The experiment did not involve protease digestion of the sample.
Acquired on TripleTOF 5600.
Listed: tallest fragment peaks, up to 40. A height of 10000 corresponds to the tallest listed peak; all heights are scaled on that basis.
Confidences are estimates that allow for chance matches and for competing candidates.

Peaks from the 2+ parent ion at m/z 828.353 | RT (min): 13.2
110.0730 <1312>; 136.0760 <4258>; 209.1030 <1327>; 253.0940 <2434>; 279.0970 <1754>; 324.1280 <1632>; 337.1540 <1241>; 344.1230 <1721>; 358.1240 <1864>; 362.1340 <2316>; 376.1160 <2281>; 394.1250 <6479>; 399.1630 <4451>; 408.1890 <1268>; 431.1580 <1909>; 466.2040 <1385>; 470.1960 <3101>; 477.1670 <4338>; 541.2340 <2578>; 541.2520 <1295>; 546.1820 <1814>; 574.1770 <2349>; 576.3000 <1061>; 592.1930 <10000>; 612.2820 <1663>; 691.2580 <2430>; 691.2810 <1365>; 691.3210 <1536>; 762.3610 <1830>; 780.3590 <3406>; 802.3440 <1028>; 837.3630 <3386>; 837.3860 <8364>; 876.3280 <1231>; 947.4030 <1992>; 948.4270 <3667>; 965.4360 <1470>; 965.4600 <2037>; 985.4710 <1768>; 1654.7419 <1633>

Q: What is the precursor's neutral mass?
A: In daltons, 1654.691, from (m/z − 1.00728) × 2.

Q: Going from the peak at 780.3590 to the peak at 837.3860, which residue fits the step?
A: Measured gap 57.0270 versus residue mass 57.0215: a match to glycine (G).

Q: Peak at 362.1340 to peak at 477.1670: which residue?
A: The gap amounts to 115.0330; the matching residue is aspartate (D) at residue mass 115.0269.

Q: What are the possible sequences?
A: (pyro)-QSYDDVQGPAAAAHDAG (99%)

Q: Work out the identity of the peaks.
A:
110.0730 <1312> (imm. H); 136.0760 <4258> (imm. Y); 209.1030 <1327> (int AH); 253.0940 <2434> (int HD); 279.0970 <1754> (int YD); 324.1280 <1632> (int AHD); 337.1540 <1241> (unassigned); 344.1230 <1721> (b_3-H2O); 358.1240 <1864> (unassigned); 362.1340 <2316> (b_3); 376.1160 <2281> (unassigned); 394.1250 <6479> (int YDD); 399.1630 <4451> (y_4); 408.1890 <1268> (unassigned); 431.1580 <1909> (unassigned); 466.2040 <1385> (unassigned); 470.1960 <3101> (y_5); 477.1670 <4338> (b_4); 541.2340 <2578> (y_6); 541.2520 <1295> (unassigned); 546.1820 <1814> (unassigned); 574.1770 <2349> (b_5-H2O); 576.3000 <1061> (unassigned); 592.1930 <10000> (b_5); 612.2820 <1663> (y_7); 691.2580 <2430> (b_6); 691.2810 <1365> (unassigned); 691.3210 <1536> (unassigned); 762.3610 <1830> (y_9-H2O); 780.3590 <3406> (y_9); 802.3440 <1028> (unassigned); 837.3630 <3386> (unassigned); 837.3860 <8364> (y_10); 876.3280 <1231> (b_8); 947.4030 <1992> (unassigned); 948.4270 <3667> (y_11-NH3); 965.4360 <1470> (y_11); 965.4600 <2037> (unassigned); 985.4710 <1768> (unassigned); 1654.7419 <1633> (unassigned)

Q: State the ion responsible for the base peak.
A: The ion b_5 gives the peak at m/z 592.1930; it corresponds to the first 5 residues (QSYDD), charge 1+.

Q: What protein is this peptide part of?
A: Cochlin (COCH, O43405), residues 477 to 493.